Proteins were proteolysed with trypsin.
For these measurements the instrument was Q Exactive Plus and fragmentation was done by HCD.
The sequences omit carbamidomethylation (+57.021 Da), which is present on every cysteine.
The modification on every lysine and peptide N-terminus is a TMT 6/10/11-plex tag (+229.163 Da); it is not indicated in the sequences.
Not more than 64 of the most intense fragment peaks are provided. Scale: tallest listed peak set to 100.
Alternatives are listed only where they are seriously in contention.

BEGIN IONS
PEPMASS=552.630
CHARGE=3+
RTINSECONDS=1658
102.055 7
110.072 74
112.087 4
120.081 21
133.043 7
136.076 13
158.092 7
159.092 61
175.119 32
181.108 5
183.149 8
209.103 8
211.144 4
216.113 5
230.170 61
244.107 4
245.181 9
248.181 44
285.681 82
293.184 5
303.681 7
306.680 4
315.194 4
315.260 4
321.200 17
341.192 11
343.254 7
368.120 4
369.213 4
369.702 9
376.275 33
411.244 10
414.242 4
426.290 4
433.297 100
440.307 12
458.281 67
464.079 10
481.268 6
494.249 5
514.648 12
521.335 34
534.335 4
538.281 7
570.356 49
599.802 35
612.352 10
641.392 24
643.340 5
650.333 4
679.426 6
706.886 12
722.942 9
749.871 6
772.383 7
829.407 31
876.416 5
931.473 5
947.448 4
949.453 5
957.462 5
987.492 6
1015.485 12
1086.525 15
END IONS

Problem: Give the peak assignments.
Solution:
110.072,imm(H)
133.043,imm(C(cam))
159.092,imm(W)
181.108,AH-CO internal
209.103,AH internal
216.113,GW-CO internal
230.170,intact tag
244.107,GW internal
285.681,y3²⁺
315.260,a1
321.200,y4²⁺
343.254,b1
376.275,y1
414.242,y5²⁺
433.297,y2
458.281,b2
570.356,y3
599.802,y9²⁺
612.352,b4
641.392,y4
772.383,b5
829.407,b6
987.492,a7
1015.485,b7
1086.525,b8

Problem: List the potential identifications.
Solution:
1. LDPGCGWAHGK, 99%

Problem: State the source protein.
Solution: Electron transfer flavoprotein subunit alpha (E8L03_08895, A0ABX6NFP0), residues 307 to 317 (shared; other genes: 1).

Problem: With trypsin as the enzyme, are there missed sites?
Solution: No site was missed.

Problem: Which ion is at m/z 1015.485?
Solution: The signal at m/z 1015.485 is annotated b7: the first 7 residues (LDPGCGW), charge 1+.